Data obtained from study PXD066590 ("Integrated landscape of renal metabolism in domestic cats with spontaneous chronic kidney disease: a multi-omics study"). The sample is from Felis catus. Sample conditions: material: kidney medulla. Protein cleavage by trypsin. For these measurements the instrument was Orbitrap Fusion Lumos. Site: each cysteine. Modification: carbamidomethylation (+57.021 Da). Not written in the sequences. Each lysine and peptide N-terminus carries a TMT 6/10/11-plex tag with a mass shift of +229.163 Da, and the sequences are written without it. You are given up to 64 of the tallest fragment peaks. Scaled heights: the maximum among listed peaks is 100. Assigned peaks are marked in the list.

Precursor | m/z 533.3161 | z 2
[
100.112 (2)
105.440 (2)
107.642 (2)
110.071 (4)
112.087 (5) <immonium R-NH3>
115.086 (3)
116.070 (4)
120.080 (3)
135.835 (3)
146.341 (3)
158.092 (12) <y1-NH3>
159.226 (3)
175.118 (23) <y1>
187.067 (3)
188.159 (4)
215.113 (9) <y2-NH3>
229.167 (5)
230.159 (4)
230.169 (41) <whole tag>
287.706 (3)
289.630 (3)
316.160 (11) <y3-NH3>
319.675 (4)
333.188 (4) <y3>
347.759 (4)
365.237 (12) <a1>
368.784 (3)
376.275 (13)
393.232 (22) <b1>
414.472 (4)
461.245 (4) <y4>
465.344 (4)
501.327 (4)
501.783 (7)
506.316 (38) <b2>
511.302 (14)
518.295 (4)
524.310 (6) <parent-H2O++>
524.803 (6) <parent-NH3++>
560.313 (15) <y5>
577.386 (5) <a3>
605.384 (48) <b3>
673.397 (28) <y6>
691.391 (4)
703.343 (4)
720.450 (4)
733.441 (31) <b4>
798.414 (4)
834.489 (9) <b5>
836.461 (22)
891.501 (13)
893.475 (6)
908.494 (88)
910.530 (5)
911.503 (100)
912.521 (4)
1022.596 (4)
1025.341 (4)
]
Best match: YLVQTGR
ID confidence: secure
Other possibilities: none in contention
Mods: only the fixed ones
Calculated mass: 1064.6181 Da
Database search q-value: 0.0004
Protein: Iron-responsive element-binding protein 1 (ACO1, A0ABI7X6T6)
Protein's organism: Felis catus
Observed mass: 1064.618 Da
Order taken from the database: none